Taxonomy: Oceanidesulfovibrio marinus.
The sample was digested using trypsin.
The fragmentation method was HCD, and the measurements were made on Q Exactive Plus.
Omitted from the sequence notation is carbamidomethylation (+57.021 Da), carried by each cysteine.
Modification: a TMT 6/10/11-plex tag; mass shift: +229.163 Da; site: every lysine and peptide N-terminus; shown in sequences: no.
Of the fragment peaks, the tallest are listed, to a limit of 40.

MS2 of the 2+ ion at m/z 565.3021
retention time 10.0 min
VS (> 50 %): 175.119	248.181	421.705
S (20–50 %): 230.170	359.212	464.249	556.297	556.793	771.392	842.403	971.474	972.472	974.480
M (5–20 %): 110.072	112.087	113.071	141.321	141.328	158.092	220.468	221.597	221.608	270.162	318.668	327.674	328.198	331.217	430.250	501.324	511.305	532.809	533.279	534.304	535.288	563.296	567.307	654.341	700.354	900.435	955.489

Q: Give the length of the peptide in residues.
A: The peptide is 8 residues long.

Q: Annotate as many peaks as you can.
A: {"y1+": 175.12, "b6++": 421.71, "tag ion": 230.17, "p-NH3++": 556.79, "b1+": 359.21, "p-H2O++": 556.30, "y7+": 771.39, "b6+": 842.40, "b2+": 430.25, "b4++": 327.67, "immonium H": 110.07, "b7+": 955.49, "y1-NH3+": 158.09, "y6+": 700.35, "b4+": 654.34, "b3+": 567.31, "immonium R-NH3": 112.09, "a1+": 331.22, "y5+": 563.30, "y3-NH3+": 328.20, "b4-H2O++": 318.67}

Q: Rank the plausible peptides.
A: EAHSMGIR, 0.99